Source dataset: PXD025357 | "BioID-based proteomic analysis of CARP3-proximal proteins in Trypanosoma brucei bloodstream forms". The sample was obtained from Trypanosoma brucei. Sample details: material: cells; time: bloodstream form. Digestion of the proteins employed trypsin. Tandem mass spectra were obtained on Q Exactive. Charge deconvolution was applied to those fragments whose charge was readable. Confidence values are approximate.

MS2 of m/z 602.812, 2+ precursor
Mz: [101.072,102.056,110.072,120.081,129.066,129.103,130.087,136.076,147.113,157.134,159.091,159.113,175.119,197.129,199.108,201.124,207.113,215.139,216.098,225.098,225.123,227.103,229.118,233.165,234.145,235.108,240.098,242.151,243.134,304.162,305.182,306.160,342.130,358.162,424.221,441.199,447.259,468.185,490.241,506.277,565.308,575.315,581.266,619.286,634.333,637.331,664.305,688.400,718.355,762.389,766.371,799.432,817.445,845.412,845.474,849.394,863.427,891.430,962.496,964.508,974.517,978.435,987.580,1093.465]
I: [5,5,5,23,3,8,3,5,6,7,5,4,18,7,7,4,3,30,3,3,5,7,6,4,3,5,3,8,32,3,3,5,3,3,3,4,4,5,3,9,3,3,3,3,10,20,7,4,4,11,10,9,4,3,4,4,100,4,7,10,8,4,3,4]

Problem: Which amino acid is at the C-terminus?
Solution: Arginine, R.

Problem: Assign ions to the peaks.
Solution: 102.056 = a1, 120.081 = F immonium, 175.119 = y1, 197.129 = internal VP, 199.108 = internal PE-CO, 201.124 = internal VE-CO, 207.113 = internal SF-CO, 215.139 = a2, 225.123 = b2-H2O, 227.103 = internal PE, 229.118 = internal VE, 235.108 = internal SF, 243.134 = b2, 304.162 = y2, 637.331 = y5, 766.371 = y6, 845.412 = y7-H2O, 863.427 = y7, 962.496 = y8

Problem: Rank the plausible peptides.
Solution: ELVPESFVER - 99%

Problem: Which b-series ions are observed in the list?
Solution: b2.